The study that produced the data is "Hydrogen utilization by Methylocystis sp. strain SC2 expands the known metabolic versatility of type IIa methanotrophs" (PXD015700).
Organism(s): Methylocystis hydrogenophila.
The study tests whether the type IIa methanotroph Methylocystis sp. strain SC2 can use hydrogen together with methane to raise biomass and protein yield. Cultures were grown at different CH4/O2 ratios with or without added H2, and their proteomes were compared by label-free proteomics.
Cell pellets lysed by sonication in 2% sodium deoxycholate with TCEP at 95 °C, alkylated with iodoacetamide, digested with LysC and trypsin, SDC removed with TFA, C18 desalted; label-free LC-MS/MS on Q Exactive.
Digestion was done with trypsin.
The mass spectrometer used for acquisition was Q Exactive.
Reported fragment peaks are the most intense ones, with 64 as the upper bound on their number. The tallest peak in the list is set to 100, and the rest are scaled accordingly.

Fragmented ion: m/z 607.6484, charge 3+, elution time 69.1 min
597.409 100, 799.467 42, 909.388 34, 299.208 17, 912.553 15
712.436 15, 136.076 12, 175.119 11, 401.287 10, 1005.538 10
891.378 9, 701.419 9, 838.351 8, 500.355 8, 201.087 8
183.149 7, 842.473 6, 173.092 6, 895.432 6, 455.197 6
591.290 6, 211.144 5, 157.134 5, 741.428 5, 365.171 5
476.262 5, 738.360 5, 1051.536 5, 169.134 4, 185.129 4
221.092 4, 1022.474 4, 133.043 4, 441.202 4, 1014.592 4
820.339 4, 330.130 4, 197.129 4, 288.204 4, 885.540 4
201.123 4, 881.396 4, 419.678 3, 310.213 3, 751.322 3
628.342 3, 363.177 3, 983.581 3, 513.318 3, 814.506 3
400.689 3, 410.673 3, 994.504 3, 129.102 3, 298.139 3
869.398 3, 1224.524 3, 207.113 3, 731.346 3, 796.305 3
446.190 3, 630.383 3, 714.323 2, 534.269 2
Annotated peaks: 175.12 -> y(1) +R, 288.20 -> y(2) +I, 401.29 -> y(3) +L, 500.36 -> y(4) +V, 597.41 -> y(5) +P, 299.21 -> y(5)^2, 712.44 -> y(6) +D, 799.47 -> y(7) +S, 912.55 -> y(8) +L, 983.58 -> y(9) +A, 363.18 -> b(4), 476.26 -> b(5) +I, 591.29 -> b(6) +D, 751.32 -> b(7) +C(+57.02), 838.35 -> b(8) +S, 419.68 -> b(8)^2, 909.39 -> b(9) +A, 455.20 -> b(9)^2, 1022.47 -> b(10) +L, 1224.52 -> b(12) +SD, 820.34 -> b(8)-18, 410.67 -> b(8)-18^2, 891.38 -> b(9)-18, 446.19 -> b(9)-18^2, 881.40 -> a(9), 157.13 -> int(AL-28), 169.13 -> int(PV-28), 185.13 -> int(AL), 197.13 -> int(PV), 201.12 -> int(LS), 310.21 -> int(PVL), 534.27 -> int(PAHID), 133.04 -> C(cam) immonium
Putative IDs:
- GPAHIDC(+57.02)SALSDPVLIR - 99%
PTMs: carbamidomethylation on C7; Molecular formula: C78H129N23O25S; Share of listed intensity explained: 71%; Backbone bonds with an ion: 13 of 16; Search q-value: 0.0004; Precursor neutral mass: 1819.923 Da
Probable second peptide in the scan: PLYTIDGIAPR/2 at m/z 608.34, with 211.14 -> b(2), 513.32 -> y(5), 628.34 -> y(6), 741.43 -> y(7), 842.47 -> y(8), 1005.54 -> y(9)